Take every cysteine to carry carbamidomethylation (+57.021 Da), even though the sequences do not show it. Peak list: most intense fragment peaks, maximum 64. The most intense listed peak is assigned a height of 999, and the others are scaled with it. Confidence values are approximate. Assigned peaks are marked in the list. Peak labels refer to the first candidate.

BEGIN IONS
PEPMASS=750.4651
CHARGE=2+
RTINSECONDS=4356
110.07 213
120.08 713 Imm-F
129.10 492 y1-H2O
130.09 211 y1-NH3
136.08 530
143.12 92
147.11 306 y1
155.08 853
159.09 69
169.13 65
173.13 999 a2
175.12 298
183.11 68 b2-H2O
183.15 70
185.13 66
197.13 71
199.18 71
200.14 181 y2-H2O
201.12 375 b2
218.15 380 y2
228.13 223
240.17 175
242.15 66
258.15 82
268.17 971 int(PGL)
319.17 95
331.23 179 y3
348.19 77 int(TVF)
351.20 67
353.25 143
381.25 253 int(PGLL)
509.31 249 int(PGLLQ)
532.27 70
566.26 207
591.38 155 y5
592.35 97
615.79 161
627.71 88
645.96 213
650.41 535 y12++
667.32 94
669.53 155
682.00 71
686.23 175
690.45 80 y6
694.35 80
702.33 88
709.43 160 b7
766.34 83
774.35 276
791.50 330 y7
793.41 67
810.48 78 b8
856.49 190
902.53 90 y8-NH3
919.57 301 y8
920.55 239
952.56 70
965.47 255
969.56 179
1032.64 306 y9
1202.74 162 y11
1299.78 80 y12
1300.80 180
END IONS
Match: TVPGLLQTVFLIAK [99%]
Modified residues: none
Formula: C72H122N16O18
Calculated mass: 1498.9123 Da
Precursor mass error: +2.2 ppm
Intensity explained: 55%
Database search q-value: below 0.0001
Protein match: Tetratricopeptide repeat protein 21B (TTC21B, Q7Z4L5)
Location: 487-500
Protein's organism: Homo sapiens
Residues the ladder does not order: T1-V2, G4-L5, F10-L11

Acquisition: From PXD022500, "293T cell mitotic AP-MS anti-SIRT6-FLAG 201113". Sampled organism(s): Homo sapiens. Sample details: strain: HEK293T; material: cells; treatment: paclitaxel (mitotic arrest); time: mitosis; medium: DMEM with 10% fetal bovine serum; extract: anti-FLAG immunoprecipitation, in-gel digest. The protein sample was treated with trypsin for digestion. Note that the data were acquired on Q Exactive HF with HCD fragmentation.